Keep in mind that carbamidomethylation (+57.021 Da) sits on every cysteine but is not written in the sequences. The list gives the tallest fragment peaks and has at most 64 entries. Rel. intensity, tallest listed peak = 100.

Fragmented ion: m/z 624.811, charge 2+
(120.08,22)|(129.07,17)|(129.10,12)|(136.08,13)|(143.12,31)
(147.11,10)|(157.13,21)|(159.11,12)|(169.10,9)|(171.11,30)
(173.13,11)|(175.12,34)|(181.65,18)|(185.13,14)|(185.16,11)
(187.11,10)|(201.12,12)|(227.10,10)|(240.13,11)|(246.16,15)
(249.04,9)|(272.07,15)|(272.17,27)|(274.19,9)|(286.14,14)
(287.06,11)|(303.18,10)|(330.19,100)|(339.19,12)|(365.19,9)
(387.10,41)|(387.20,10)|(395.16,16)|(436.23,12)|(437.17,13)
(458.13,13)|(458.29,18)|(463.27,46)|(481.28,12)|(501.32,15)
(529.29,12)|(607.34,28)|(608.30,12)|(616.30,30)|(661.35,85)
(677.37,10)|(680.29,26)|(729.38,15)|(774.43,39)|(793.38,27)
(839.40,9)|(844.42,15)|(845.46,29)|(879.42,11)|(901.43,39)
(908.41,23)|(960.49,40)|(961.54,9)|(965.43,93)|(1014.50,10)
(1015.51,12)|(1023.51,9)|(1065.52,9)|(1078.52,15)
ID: VAIGDIDEAM[Oxidation]AK
Assignment confidence: very strong, 99%
Backbone bonds with an ion: 8 of 11
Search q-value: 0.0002
Source protein: Probable short-chain type dehydrogenase (Rv1865c, P95150)
Taxon: Mycobacterium tuberculosis
Order not fixed by the main ion series: V1-A2, D7-E8, M10-A11
Annotation:
(120.08,22) (?)|(129.07,17) (?)|(129.10,12) (y1-18)|(136.08,13) (?)|(143.12,31) (a2)
(147.11,10) (y1)|(157.13,21) (?)|(159.11,12) (?)|(169.10,9) (?)|(171.11,30) (b2)
(173.13,11) (?)|(175.12,34) (?)|(181.65,18) (?)|(185.13,14) (?)|(185.16,11) (?)
(187.11,10) (?)|(201.12,12) (y2-17)|(227.10,10) (?)|(240.13,11) (?)|(246.16,15) (?)
(249.04,9) (?)|(272.07,15) (?)|(272.17,27) (?)|(274.19,9) (?)|(286.14,14) (int. IGD)
(287.06,11) (?)|(303.18,10) (?)|(330.19,100) (?)|(339.19,12) (?)|(365.19,9) (y3)
(387.10,41) (?)|(387.20,10) (?)|(395.16,16) (?)|(436.23,12) (y4)|(437.17,13) (?)
(458.13,13) (?)|(458.29,18) (?)|(463.27,46) (?)|(481.28,12) (?)|(501.32,15) (?)
(529.29,12) (?)|(607.34,28) (?)|(608.30,12) (?)|(616.30,30) (p-17(2+))|(661.35,85) (?)
(677.37,10) (?)|(680.29,26) (y6)|(729.38,15) (y7-64)|(774.43,39) (?)|(793.38,27) (y7)
(839.40,9) (?)|(844.42,15) (?)|(845.46,29) (?)|(879.42,11) (?)|(901.43,39) (y9-64)
(908.41,23) (y8)|(960.49,40) (?)|(961.54,9) (?)|(965.43,93) (y9)|(1014.50,10) (?)
(1015.51,12) (?)|(1023.51,9) (?)|(1065.52,9) (?)|(1078.52,15) (y10)

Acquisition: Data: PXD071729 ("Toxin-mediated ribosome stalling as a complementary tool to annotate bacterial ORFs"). Organism of origin: Mycobacterium tuberculosis H37Rv. Protein digestion was performed with trypsin. The measurements were made on Orbitrap Eclipse.